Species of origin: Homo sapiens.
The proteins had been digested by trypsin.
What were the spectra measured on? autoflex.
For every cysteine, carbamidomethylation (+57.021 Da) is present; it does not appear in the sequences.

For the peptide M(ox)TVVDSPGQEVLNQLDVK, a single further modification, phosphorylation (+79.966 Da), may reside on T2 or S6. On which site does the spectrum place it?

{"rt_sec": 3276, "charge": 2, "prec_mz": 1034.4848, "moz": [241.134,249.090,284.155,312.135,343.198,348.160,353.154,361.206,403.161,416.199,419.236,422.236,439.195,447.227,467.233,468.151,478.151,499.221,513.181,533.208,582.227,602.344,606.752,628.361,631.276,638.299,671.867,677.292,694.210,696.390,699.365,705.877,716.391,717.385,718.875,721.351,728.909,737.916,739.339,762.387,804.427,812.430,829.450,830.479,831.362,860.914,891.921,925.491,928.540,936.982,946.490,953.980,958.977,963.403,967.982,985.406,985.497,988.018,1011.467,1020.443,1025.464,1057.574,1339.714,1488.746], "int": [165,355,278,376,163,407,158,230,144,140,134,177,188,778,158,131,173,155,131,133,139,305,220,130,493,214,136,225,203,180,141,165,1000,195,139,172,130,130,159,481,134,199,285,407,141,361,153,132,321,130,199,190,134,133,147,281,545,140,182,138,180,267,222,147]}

Site = S6; peptide = M(ox)TVVDS(ph)PGQEVLNQLDVK. Supporting ion data: b(3) at 348.160, b(4) at 447.227 and y(15)++ at 860.914. Fit: S6, not T2.

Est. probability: 99%
Peak labels: 249.090 = b(2), 343.198 = y(3)-H2O, 348.160 = b(3), 361.206 = y(3), 447.227 = b(4), 602.344 = y(5), 631.276 = b(6)-H3PO4, 699.365 = y(6)-NH3, 716.391 = y(6), 762.387 = y(14)-H3PO4++, 860.914 = y(15)++, 928.540 = y(8), 985.497 = p-H3PO4++, 1025.464 = p-H2O++, 1057.574 = y(9), 1339.714 = y(12)